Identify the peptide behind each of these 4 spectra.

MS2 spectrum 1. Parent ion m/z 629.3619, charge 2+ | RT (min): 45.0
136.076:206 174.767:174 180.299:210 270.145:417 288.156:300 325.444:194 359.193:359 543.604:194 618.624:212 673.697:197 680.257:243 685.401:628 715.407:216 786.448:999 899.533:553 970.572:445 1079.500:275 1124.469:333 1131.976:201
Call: SSIAITPQTLAR
Confidence: high
Marked peaks: 270.145 (b3-H2O), 288.156 (b3), 359.193 (b4), 685.401 (y6), 786.448 (y7), 899.533 (y8), 970.572 (y9)

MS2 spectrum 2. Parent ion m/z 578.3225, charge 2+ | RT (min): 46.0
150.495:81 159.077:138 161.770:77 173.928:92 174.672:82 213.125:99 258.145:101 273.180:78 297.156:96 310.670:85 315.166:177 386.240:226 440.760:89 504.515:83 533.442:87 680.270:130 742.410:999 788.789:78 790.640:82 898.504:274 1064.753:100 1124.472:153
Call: TGVGVPEVLER
Confidence: high
Marked peaks: 159.077 (b2), 258.145 (b3), 297.156 (b4-H2O), 315.166 (b4), 742.410 (y6), 898.504 (y8)

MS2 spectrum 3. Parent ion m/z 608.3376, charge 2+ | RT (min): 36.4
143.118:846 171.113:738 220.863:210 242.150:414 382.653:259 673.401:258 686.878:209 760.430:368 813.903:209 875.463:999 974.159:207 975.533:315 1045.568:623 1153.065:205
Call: AVAVDSGVTAVAR
Confidence: high
Marked peaks: 143.118 (a2), 171.113 (b2), 242.150 (b3), 673.401 (y7), 760.430 (y8), 875.463 (y9), 1045.568 (y11)

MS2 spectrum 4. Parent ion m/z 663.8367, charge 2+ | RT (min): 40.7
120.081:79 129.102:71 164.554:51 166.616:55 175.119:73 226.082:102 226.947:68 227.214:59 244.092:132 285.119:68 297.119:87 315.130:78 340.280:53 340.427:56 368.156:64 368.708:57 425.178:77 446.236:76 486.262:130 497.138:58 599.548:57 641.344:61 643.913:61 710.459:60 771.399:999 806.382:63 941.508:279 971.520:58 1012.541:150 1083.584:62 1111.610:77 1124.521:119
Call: ENAAGIPLDAAER
Confidence: very high
Marked peaks: 175.119 (y1), 226.082 (b2-H2O), 244.092 (b2), 297.119 (b3-H2O), 315.130 (b3), 368.156 (b4-H2O), 425.178 (b5-H2O), 446.236 (y4), 771.399 (y7), 941.508 (y9), 1012.541 (y10), 1083.584 (y11)

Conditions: Peptides were produced with trypsin as the protease. Instrument: Orbitrap Fusion, HCD.